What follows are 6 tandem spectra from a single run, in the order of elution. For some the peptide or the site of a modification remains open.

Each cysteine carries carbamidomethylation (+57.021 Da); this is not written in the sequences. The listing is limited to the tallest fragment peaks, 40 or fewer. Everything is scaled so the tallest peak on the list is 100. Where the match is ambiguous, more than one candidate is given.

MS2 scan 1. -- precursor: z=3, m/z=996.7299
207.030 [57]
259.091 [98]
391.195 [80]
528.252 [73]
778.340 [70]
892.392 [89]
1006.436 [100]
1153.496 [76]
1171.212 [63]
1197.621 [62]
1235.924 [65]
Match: EEMSNNNNNNNSSSNGGAFNNSYHESR - 0.90
Assigned peaks: 259.091: b2 | 391.195: y3 | 528.252: y4 | 778.340: y6 | 892.392: y7 | 1006.436: y8 | 1153.496: y9

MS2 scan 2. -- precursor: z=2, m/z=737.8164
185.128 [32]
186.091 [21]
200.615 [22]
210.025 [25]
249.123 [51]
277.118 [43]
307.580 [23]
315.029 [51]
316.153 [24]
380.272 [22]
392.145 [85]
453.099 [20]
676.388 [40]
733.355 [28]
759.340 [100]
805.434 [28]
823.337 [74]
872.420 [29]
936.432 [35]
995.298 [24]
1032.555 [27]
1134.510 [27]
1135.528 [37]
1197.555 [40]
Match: FEDFLGSM(+15.99)ENNR - 0.90
Assigned peaks: 249.123: a2 | 277.118: b2 | 392.145: b3 | 759.340: y7-CH4SO | 823.337: y7 | 872.420: y8-CH4SO | 936.432: y8 | 1134.510: y10-CH4SO

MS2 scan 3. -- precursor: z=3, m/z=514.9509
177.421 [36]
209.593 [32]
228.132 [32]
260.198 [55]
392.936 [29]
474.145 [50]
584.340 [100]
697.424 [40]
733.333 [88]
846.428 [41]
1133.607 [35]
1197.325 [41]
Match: KILNDIINEDDIK - 0.90
Assigned peaks: 260.198: y2 | 474.145: int. NEDD | 584.340: b5 | 697.424: b6 | 733.333: y6 | 846.428: y7

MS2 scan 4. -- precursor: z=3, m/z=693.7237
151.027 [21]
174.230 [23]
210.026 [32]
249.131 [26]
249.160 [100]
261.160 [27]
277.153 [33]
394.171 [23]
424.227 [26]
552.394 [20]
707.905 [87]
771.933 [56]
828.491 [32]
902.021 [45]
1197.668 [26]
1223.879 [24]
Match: YIFLGAPGSGKGTQSLNLKK - 0.60
Assigned peaks: 249.160: a2 | 261.160: int. IF | 277.153: b2 | 424.227: b3 | 707.905: y14(2+) | 771.933: y16(2+) | 828.491: y17(2+) | 902.021: y18(2+)

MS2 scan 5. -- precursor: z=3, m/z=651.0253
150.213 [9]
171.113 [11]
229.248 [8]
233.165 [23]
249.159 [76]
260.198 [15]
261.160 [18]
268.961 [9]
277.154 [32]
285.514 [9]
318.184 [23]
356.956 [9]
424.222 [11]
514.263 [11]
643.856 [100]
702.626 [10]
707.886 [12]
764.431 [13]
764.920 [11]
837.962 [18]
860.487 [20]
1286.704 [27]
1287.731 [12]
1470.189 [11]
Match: YIFLGAPGSGKGTQSLNLK - 0.90
Assigned peaks: 171.113: int. LG | 233.165: int. IF-CO | 249.159: a2 | 260.198: y2 | 261.160: int. IF | 277.154: b2 | 318.184: int. FLG | 424.222: b3 | 643.856: y13(2+) | 707.886: y15(2+) | 764.431: y16(2+) | 837.962: y17(2+) | 860.487: y8 | 1286.704: y13

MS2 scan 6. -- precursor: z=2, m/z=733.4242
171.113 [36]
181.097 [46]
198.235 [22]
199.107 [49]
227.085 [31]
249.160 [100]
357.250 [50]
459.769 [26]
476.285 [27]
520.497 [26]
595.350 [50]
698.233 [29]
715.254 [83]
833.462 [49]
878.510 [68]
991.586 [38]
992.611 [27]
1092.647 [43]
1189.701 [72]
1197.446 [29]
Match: YIPTLGVEVHPLK - 0.90
Assigned peaks: 171.113: int. LG | 181.097: int. PT-H2O | 199.107: int. PT | 249.160: a2 | 357.250: y3 | 595.350: y11(2+) | 878.510: y8 | 991.586: y9 | 1092.647: y10 | 1189.701: y11

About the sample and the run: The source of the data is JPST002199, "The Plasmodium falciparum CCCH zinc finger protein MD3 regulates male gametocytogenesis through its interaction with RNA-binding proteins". Digestion protease: trypsin. Spectra were acquired by HCD fragmentation.